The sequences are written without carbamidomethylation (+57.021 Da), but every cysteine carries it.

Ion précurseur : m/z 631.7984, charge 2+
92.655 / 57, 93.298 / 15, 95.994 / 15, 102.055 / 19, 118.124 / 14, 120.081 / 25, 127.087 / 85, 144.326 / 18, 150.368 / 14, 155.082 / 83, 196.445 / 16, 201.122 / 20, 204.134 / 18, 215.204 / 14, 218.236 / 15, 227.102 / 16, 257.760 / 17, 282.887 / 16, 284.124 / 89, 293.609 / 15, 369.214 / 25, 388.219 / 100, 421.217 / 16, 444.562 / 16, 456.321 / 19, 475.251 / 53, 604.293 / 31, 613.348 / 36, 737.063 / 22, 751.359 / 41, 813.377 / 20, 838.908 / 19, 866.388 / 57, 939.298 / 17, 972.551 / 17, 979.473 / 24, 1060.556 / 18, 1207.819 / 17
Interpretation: GPEIDFESPSGK, probability 99%
Elemental formula: C55H83N13O21
Calculated monoisotopic mass: 1261.5826 Da
Precursor error: -0.3 ppm
Cleavages seen: 8 of 11
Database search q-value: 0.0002
Species: Sparus aurata
Observed mass: 1261.582 Da
Residues whose order the peaks leave open: G1-P2, P9-S10, G11-K12
Explained peaks:
| m/z | ion |
|---|---|
| 102.055 | imm(E) |
| 120.081 | imm(F) |
| 127.087 | a2 |
| 155.082 | b2 |
| 204.134 | y2 |
| 227.102 | PE internal |
| 284.124 | b3 |
| 388.219 | y4 |
| 475.251 | y5 |
| 604.293 | y6 |
| 751.359 | y7 |
| 866.388 | y8 |
| 979.473 | y9 |

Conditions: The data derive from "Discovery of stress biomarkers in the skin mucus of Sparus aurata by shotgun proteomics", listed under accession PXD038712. The sample was taken from Sparus aurata. Conditions of this sample: material: skin mucus; treatment: hypoxia. Digested with trypsin. Mass spectrometer used: Q Exactive.